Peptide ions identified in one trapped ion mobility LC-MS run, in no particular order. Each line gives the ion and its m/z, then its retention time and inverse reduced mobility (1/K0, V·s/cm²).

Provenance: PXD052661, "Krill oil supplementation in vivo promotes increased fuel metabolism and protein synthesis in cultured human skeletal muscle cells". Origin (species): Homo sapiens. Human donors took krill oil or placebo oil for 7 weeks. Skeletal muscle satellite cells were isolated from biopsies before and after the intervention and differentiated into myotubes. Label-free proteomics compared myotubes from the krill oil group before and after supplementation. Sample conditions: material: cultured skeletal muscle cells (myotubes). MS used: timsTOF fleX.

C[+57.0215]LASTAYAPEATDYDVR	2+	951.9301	25.4	1.006
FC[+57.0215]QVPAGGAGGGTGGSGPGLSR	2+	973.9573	18.9	1.018
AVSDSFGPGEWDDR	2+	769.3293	26.3	0.914
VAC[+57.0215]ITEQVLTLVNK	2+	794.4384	42.4	0.968